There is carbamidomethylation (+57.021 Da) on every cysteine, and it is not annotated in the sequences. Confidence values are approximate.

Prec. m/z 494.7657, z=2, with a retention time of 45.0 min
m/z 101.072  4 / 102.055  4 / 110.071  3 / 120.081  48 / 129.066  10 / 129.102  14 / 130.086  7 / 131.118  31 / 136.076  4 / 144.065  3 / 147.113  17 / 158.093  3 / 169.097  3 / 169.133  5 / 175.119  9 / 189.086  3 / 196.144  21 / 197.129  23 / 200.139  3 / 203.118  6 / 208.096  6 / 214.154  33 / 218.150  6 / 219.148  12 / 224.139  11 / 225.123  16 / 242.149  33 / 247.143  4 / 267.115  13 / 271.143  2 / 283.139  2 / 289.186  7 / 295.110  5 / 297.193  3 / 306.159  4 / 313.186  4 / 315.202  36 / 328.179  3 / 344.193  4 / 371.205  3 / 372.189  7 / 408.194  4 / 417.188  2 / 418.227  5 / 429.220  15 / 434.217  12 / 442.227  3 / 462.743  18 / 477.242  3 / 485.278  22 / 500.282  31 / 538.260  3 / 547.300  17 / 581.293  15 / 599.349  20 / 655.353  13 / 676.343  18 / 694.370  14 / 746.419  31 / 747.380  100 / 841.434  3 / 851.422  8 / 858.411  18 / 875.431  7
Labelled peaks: 175.119: y1, 306.159: y2, 434.217: y3, 547.300: y4, 676.343: y5, 747.380: y6, 875.431: y7, 242.149: b2, 313.186: b3, 442.227: b4, 158.093: y1-NH3, 417.188: y3-NH3, 858.411: y7-NH3, 429.220: y7-H2O^2, 224.139: b2-H2O, 225.123: b2-NH3, 214.154: a2, 101.072: imm(Q), 102.055: imm(E)
Sequence: LQAEIQMR
Match confidence: 99%
Mods: none; Elemental formula: C41H73N13O13S; Monoisotopic mass: 987.5172 Da; Precursor error: -0.3 ppm; Intensity explained: 39%; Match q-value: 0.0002; Observed mass: 987.517 Da; Residues whose order the peaks leave open: none
Looks chimeric with: M(ox)FIYEAAK (2+), giving 147.113: y1, 218.150: y2, 289.186: y3, 295.110: b2, 408.194: b3, 418.227: y4, 581.293: y5, 694.370: y6

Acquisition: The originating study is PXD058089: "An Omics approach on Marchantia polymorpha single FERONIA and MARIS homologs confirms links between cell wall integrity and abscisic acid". Material from Marchantia polymorpha was analysed. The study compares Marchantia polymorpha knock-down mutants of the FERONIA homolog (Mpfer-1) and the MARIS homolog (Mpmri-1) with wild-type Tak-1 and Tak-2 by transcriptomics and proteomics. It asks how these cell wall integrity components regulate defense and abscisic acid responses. Experimental condition: run type: fraction series; material: thallus with rhizoids; pooled conditions: Tak-1, Tak-2, Mpfer-1, Mpmri-1; extract: strong cation exchange fractionation; fraction: SCX fraction 6. The digestion used trypsin. Instrument: Q Exactive Plus (fragmentation by HCD).